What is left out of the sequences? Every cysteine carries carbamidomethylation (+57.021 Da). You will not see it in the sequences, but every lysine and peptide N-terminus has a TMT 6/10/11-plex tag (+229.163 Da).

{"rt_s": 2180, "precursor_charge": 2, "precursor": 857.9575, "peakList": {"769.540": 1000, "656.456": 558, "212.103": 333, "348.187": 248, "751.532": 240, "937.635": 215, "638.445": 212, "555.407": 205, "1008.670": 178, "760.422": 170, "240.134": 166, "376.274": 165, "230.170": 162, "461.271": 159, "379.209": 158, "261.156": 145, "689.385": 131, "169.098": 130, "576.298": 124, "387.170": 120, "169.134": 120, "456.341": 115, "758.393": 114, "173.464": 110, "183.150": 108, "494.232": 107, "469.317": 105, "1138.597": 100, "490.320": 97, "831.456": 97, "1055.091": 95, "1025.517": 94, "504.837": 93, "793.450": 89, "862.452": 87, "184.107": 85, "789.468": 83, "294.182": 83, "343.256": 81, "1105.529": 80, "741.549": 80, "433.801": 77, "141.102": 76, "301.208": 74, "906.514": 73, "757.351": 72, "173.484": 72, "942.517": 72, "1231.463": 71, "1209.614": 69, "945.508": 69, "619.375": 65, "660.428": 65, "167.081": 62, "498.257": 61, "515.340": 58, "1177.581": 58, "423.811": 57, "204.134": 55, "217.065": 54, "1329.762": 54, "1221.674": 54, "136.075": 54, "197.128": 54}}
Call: ALTMFLVTDDGFR (very likely, 90%)
Chemical formula: C75[13C]4H124N17[15N]O22S
Monoisotopic mass: 1713.8963 Da
Precursor error: +2.4 ppm
Matched intensity: 8%
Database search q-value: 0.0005
Protein match: FAS1 domain-containing protein (CHLRE_09g394200v5, A0A2K3DDA0)
Location: 63-75
Precursor neutral mass: 1713.900 Da
Fragment annotation: 230.170 [tag ion], 301.208 [b1], 379.209 [y3], 494.232 [y4], 515.340 [b3], 793.450 [b5], 1221.674 [b9]

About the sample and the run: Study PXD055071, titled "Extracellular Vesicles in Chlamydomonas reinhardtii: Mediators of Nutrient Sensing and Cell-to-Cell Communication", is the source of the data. The sample was taken from Chlamydomonas reinhardtii. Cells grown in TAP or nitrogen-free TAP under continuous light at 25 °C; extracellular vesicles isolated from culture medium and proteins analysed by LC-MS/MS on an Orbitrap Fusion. Conditions of this sample: material: extracellular vesicles from culture medium. enzyme=trypsin. Mass spectrometer Orbitrap Fusion, fragmentation HCD.